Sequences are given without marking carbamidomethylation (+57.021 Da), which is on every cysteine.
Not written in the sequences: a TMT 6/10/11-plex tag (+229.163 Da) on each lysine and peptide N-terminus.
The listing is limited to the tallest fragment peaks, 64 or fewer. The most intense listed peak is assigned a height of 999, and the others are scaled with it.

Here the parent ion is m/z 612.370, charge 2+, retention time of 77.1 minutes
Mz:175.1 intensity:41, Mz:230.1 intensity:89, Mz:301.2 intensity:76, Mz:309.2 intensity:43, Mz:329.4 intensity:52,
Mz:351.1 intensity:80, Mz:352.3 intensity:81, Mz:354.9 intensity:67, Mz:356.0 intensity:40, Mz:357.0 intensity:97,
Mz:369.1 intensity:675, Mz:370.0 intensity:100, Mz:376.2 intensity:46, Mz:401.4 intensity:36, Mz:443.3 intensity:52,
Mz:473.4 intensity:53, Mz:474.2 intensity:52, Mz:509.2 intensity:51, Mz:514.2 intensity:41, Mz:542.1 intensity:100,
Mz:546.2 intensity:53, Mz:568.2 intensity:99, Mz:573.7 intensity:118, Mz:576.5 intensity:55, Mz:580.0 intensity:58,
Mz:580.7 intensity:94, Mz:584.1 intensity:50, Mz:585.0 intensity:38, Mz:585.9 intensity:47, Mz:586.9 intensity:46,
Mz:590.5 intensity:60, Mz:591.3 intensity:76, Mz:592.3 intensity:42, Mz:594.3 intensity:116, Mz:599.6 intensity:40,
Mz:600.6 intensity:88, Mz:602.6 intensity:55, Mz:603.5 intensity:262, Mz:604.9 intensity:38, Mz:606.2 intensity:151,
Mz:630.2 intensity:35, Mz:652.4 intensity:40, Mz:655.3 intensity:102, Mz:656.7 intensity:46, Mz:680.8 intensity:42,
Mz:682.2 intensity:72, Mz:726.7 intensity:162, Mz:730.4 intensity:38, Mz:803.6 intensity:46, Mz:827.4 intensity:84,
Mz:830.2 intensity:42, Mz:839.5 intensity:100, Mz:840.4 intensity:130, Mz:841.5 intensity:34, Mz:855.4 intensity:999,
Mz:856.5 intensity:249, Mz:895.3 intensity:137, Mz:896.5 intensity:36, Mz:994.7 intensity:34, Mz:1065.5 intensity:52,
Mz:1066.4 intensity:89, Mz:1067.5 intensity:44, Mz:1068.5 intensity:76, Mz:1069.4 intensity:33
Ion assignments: 175.1 y(1) +R, 369.1 y(3) +PP, 682.2 y(6) +LAE, 895.3 y(8) +NV, 443.3 b(2) +VN, 542.1 b(3) +V, 655.3 b(4) +L, 855.4 b(6) +AE, 351.1 y(3)-H2O, 301.2 a(1), 514.2 a(3), 827.4 a(6), 603.5 parent-H2O++, 370.0 y(3) isotope, 856.5 b(6) isotope, 896.5 y(8) isotope
Interpretation: VNVLAEPPR - 0.99
Modifications: only the fixed ones
Calculated monoisotopic mass: 1222.7237 Da
Matched intensity: 50%
Cleavage: one end was not made by the enzyme
Order not shown by the fragments: A5-E6

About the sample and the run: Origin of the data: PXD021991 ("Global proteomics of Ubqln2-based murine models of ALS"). The study covers Homo sapiens and Mus musculus. Experimental condition: material: hippocampus; tmt channels: Ubqln2 knockout and wild type littermates mixed; method: TMT10-plex SPS-MS3, Orbitrap Fusion; fraction: 8. Protease used: trypsin. The spectra were recorded with CID fragmentation. The fragment scans are low resolution (about ±0.5 m/z).